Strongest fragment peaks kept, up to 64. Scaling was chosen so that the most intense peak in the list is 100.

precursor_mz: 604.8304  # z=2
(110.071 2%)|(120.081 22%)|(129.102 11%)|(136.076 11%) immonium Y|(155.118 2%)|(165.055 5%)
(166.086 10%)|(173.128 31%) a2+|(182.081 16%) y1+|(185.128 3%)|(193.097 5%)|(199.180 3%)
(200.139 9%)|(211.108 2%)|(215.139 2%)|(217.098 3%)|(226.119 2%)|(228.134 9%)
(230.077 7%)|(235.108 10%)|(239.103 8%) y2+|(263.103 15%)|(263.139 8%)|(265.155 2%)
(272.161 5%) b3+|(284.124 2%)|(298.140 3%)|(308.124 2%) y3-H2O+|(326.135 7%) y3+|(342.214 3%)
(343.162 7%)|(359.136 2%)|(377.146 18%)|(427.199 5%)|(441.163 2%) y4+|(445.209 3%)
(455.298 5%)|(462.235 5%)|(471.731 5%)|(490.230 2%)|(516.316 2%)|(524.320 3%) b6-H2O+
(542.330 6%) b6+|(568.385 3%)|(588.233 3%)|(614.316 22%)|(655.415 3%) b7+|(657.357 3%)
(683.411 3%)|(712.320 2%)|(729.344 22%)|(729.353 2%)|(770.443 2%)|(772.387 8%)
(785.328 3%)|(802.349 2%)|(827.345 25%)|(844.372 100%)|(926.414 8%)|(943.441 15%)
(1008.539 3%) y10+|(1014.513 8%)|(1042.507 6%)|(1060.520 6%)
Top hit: SIAAKAILDSGY
P(correct): 0.99
Not ruled out: -
Modified residues: none; Elemental formula: C54H89N13O18; Calculated monoisotopic mass: 1207.6449 Da; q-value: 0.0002; Protein: F-ATPase gamma subunit (CELE_Y69A2AR.18, Q95XJ0); Position in protein: 169-180; Observed mass: 1207.646 Da; Specificity: one end was not made by the enzyme

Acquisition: In terms of species, the sample is from Caenorhabditis elegans. Sample conditions: strain: syp-4::ha(ie29); gfp::cosa-1(meIs8); genotype: HA-tagged SYP-4, GFP-tagged COSA-1; material: meiotic nuclei from germline; time: young adult (48 hours after L1); medium: peptone-enriched nematode growth medium with E. coli OP50; treatment: bait: anti-HA antibody (SYP-4::HA); extract: anti-HA immunoprecipitation, in-gel digestion. The protease here was chymotrypsin.